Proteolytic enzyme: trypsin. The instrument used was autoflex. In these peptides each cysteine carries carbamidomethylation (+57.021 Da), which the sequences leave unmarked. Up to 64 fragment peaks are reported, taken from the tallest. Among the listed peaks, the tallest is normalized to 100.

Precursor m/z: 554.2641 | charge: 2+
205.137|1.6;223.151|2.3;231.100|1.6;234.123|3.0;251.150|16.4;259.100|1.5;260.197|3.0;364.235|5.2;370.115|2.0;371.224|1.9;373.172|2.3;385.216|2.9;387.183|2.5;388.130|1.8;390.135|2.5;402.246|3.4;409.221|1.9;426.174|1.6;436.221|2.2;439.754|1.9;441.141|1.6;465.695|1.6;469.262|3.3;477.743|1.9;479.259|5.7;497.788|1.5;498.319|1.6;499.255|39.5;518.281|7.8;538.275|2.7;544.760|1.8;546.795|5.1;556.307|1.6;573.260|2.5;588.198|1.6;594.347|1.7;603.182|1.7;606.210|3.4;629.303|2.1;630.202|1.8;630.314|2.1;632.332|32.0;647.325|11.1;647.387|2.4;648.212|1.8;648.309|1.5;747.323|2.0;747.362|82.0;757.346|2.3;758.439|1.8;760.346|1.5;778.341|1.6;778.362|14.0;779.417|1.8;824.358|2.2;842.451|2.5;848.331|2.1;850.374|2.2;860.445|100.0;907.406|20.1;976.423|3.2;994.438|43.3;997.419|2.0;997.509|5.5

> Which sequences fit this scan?
1. ISEMEEELK	99%

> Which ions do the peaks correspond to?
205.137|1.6 ?;223.151|2.3 ?;231.100|1.6 ?;234.123|3.0 ?;251.150|16.4 ?;259.100|1.5 ?;260.197|3.0 y(2);364.235|5.2 ?;370.115|2.0 ?;371.224|1.9 y(3)-H2O;373.172|2.3 ?;385.216|2.9 ?;387.183|2.5 ?;388.130|1.8 ?;390.135|2.5 EME internal;402.246|3.4 ?;409.221|1.9 ?;426.174|1.6 ?;436.221|2.2 ?;439.754|1.9 ?;441.141|1.6 ?;465.695|1.6 ?;469.262|3.3 ?;477.743|1.9 ?;479.259|5.7 ?;497.788|1.5 ?;498.319|1.6 ?;499.255|39.5 ?;518.281|7.8 y(4);538.275|2.7 ?;544.760|1.8 ?;546.795|5.1 ?;556.307|1.6 ?;573.260|2.5 ?;588.198|1.6 ?;594.347|1.7 ?;603.182|1.7 ?;606.210|3.4 ?;629.303|2.1 ?;630.202|1.8 ?;630.314|2.1 ?;632.332|32.0 ?;647.325|11.1 y(5);647.387|2.4 ?;648.212|1.8 ?;648.309|1.5 ?;747.323|2.0 ?;747.362|82.0 ?;757.346|2.3 ?;758.439|1.8 ?;760.346|1.5 y(6)-H2O;778.341|1.6 ?;778.362|14.0 y(6);779.417|1.8 ?;824.358|2.2 ?;842.451|2.5 ?;848.331|2.1 b(7);850.374|2.2 ?;860.445|100.0 ?;907.406|20.1 y(7);976.423|3.2 y(8)-H2O;994.438|43.3 y(8);997.419|2.0 ?;997.509|5.5 ?

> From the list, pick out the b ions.
b7.

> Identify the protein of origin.
Protein phosphatase 1 regulatory subunit 12A (PPP1R12A, O14974), residues 994 to 1002.